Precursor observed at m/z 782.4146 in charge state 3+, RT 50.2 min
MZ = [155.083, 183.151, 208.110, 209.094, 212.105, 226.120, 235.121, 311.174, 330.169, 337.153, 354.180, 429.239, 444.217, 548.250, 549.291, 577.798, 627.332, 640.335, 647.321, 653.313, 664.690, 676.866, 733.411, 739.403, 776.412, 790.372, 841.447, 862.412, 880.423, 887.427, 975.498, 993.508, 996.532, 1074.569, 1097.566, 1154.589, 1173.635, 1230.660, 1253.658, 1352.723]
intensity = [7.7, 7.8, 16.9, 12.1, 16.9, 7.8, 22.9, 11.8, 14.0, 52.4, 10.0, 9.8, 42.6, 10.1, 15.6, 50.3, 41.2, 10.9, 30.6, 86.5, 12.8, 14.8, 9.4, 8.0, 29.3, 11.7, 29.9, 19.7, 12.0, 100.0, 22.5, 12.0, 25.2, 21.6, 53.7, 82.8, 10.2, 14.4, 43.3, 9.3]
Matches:
* QPQPNVSELVVGPLPHPSYMR (high)
Modifications: none
Precursor error: +9.5 ppm
Bond coverage: 11 of 20
Fragment ions: 653.31 y5, 790.37 y6, 887.43 y7, 444.22 y7^2, 1097.57 y9, 549.29 y9^2, 1154.59 y10, 577.80 y10^2, 1253.66 y11, 627.33 y11^2, 1352.72 y12, 676.87 y12^2, 733.41 y13^2, 841.45 y15^2, 996.53 y18^2, 664.69 y18^3, 226.12 b2, 354.18 b3, 880.42 b8, 993.51 b9, 208.11 b2-18, 209.09 b2-17, 337.15 b3-17, 548.25 b5-17, 647.32 b6-17, 862.41 b8-18, 975.50 b9-18, 1074.57 b10-18, 1173.64 b11-18, 1230.66 b12-18, 776.41 parent-18^3, 155.08 int(GP), 212.11 int(PN), 235.12 int(PH), 311.17 int(PNV), 330.17 int(SEL), 429.24 int(VSEL), 640.34 int(PNVSEL)

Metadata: Source organism: Homo sapiens. The method of fragmentation was HCD.